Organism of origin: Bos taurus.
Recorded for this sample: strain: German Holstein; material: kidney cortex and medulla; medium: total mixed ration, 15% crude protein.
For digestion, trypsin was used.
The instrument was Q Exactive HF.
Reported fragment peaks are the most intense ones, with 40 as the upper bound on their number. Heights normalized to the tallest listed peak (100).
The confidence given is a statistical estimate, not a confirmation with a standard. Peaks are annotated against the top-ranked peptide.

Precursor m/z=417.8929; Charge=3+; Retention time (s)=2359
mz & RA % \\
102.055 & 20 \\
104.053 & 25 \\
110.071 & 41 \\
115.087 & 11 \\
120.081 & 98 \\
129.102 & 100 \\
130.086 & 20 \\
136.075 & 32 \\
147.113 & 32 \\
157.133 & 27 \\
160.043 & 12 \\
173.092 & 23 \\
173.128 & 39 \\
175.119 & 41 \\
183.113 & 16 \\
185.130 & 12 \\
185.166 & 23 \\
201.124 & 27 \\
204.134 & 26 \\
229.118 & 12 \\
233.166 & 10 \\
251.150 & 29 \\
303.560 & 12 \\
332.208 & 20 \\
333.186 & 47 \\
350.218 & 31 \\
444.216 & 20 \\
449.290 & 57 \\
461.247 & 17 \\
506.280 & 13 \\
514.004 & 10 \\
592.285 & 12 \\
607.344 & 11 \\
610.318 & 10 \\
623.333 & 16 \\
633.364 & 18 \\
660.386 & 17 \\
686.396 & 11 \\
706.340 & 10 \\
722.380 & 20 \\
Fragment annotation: immonium M at 104.053, immonium H at 110.071, y1 at 175.119, b2 at 251.150, b3-H2O at 332.208, y3 at 333.186, b3 at 350.218, y4-NH3 at 444.216, b4 at 449.290, y4 at 461.247, y5 at 592.285, b6 at 660.386, y6 at 706.340
Peptide call: HLVVPNMQTGR (99%)
Modifications: none | Formula: C53H90N18O15S | Calculated monoisotopic mass: 1250.6554 Da | Error: +1.2 ppm | Explained intensity: 36% | Cleavages seen: 8 of 10 | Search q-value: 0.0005 | Organism: Bos taurus | Observed mass: 1250.657 Da